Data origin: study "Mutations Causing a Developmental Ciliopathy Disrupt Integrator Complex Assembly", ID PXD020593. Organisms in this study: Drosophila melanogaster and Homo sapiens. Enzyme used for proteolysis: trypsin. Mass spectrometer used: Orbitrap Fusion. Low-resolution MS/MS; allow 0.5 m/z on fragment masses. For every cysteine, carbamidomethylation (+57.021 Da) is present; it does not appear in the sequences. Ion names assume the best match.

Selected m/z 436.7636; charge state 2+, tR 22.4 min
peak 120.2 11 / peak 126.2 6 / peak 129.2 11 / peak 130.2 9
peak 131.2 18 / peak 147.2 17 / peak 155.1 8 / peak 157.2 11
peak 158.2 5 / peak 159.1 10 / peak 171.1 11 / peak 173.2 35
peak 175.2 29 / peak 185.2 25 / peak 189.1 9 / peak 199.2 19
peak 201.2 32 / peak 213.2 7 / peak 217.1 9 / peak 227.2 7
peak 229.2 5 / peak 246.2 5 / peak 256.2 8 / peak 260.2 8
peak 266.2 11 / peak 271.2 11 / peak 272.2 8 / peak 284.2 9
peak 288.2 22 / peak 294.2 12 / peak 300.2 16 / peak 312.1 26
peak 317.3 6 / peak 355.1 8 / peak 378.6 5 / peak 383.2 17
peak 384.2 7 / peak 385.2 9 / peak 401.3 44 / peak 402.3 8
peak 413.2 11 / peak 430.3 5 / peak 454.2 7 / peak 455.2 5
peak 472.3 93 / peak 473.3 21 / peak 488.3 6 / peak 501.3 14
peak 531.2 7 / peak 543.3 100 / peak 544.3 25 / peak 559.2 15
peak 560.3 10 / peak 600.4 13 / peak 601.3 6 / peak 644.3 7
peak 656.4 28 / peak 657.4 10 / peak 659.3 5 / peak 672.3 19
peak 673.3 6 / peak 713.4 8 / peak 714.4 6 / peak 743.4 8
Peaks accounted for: 175.2 [y1 +R]; 288.2 [y2 +I]; 401.3 [y3 +L]; 472.3 [y4 +A]; 543.3 [y5 +A]; 656.4 [y6 +L]; 217.1 [b2 +ES]; 271.2 [y2-NH3]; 199.2 [b2-H2O]; 312.1 [b3-H2O]; 454.2 [b5-H2O]; 189.1 [a2]; 383.2 [b4-H2O or y3-H2O]; 402.3 [y3 isotope]; 473.3 [y4 isotope]; 544.3 [y5 isotope]; 657.4 [y6 isotope]
Interpretation: ESLAALIR
Assignment confidence: very strong
Elemental formula: C38H69N11O12
Theoretical neutral mass: 871.5127 Da
Error: -0.1 ppm
Share of listed intensity explained: 49%
Backbone bonds with an ion: 6 of 7
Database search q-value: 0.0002
Species: Drosophila melanogaster
Observed mass: 871.513 Da